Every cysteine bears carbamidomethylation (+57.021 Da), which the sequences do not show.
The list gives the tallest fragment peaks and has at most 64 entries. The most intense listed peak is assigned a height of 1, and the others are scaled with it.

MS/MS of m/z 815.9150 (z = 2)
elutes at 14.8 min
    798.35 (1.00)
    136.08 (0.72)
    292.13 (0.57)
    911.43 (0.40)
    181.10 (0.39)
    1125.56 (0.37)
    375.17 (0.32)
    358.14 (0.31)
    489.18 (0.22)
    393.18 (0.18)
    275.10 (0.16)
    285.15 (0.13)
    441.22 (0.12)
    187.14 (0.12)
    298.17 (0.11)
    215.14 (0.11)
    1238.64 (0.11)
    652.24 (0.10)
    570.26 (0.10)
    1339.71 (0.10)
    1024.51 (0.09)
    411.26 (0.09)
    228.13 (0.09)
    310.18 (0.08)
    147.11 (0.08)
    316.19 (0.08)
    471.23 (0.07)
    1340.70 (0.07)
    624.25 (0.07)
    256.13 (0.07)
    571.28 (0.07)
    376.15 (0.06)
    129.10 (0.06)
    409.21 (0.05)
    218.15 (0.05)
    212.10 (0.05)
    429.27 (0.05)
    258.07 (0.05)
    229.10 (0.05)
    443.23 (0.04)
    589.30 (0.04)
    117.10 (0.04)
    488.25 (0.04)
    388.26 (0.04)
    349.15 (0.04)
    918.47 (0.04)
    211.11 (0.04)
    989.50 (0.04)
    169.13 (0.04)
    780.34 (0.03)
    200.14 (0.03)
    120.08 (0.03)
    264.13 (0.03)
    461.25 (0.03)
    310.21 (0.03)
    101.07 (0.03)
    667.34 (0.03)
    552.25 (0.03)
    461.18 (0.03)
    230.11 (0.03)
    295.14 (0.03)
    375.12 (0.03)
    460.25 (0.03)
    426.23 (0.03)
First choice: YQTITILPMEMYK
Confidence: 99%
Other candidates: nothing close
Calculated mass: 1629.8146 Da | Precursor error: +0.5 ppm | Intensity explained: 77% | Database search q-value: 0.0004 | Measured neutral mass: 1629.815 Da
Fragment matches:
y6: 798.35
imm Y: 136.08
b2: 292.13
y7: 911.43
y9: 1125.56
b3-H2O: 375.17
int. PME: 358.14
int. PMEM: 489.18
b3: 393.18
b2-NH3: 275.10
y3: 441.22
int. TI-CO: 187.14
int. TIT-H2O: 298.17
int. TI: 215.14
y10: 1238.64
int. PMEMY: 652.24
y4: 570.26
y11: 1339.71
y8: 1024.51
y2: 310.18
y1: 147.11
int. TIT: 316.19
int. LPME: 471.23
b3-NH3: 376.15
y1-H2O: 129.10
int. QT-H2O: 212.10
int. TITI: 429.27
int. PM: 229.10
b5-H2O: 589.30
b4-H2O: 488.25
y6-H2O: 780.34
a2: 264.13
imm Q: 101.07
y4-H2O: 552.25
int. QT: 230.11

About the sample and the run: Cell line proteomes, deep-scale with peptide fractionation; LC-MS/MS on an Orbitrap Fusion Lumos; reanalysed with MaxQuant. Peptides were produced with trypsin as the protease. Spectra from Orbitrap Fusion Lumos.